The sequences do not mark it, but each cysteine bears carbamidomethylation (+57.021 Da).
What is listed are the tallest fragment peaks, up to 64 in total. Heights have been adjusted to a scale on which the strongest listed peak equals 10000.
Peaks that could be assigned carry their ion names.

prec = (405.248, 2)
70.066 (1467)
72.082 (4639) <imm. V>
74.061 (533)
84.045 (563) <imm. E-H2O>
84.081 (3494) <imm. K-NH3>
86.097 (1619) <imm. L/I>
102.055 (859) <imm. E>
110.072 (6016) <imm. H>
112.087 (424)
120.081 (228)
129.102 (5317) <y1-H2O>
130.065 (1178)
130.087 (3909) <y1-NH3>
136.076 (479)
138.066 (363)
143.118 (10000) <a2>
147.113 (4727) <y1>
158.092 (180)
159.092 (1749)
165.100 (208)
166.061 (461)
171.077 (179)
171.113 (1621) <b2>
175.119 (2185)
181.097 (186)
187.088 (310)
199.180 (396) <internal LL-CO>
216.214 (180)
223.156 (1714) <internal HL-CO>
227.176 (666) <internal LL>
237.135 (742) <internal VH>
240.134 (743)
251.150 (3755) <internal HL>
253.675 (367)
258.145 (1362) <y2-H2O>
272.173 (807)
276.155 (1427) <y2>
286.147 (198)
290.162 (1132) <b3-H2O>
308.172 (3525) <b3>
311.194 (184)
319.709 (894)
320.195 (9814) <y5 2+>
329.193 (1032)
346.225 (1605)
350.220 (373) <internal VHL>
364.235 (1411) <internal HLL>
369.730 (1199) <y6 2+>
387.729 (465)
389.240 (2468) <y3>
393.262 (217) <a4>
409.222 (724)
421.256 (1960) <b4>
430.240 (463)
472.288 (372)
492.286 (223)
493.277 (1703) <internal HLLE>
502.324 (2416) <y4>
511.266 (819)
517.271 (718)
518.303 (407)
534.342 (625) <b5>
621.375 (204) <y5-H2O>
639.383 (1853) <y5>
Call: AVHLLEK
How sure: 99%
Bonds covered: 6 of 6 | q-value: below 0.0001 | Neutral mass: 808.481 Da | Residues the ladder does not order: none

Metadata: Taxonomy: Frankia alni ACN14a. Recorded for this sample: strain: ACN14a. Protease: trypsin. The measurements were made on Q Exactive.